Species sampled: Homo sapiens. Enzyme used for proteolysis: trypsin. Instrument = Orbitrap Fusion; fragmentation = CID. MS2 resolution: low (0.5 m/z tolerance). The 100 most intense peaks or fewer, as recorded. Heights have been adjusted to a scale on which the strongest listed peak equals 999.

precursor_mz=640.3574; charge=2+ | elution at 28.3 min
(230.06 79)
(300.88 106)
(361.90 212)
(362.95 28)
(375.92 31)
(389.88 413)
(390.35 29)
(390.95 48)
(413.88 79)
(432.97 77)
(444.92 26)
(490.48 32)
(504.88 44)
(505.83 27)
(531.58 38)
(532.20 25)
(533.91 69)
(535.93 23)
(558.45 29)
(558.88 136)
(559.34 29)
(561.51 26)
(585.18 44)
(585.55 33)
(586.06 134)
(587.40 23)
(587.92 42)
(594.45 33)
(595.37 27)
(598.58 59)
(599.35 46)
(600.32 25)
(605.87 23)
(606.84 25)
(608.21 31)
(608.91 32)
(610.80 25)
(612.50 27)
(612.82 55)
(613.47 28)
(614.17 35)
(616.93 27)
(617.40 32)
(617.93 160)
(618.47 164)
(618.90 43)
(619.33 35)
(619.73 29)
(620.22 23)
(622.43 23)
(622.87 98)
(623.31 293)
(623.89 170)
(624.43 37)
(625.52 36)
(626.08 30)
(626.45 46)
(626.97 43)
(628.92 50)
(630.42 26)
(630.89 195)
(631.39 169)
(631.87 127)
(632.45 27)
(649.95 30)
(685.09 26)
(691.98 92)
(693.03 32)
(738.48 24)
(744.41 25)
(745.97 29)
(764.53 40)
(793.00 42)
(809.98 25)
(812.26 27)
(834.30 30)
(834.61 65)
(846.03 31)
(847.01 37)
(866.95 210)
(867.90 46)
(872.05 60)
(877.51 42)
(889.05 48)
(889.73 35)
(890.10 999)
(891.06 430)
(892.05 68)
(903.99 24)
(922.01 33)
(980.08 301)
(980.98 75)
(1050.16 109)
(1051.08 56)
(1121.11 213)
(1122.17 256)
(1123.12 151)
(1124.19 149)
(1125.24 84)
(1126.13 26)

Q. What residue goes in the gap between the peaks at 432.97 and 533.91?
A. Subtraction gives 100.94, which matches the residue mass of threonine (T) (101.05).

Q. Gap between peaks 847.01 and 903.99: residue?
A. The gap equals 56.98 and corresponds to glycine (G), which has a residue mass of 57.02.

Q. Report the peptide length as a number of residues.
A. Number of residues: 8.

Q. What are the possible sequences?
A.
#1 (+229.16)-C(+57.02)PTGTTGK(+229.16): 0.90

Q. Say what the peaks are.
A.
361.90 a1
375.92 y1
389.88 b1
432.97 y2
533.91 y3
587.92 b3
617.93 y4-NH3
626.97 b4-H2O
630.89 parent-H2O²⁺
691.98 y5
693.03 y5 isotope
745.97 b5
847.01 b6
890.10 y7
891.06 y7 isotope
903.99 b7

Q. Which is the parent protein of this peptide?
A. Laminin subunit gamma-1 (LAMC1, P11047), residues 795 to 802.

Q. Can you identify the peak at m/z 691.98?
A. For m/z 691.98, the assignment is y5: the last 5 residues (GTTGK), charge 1+.

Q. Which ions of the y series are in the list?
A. y1, y2, y3, y5 and y7.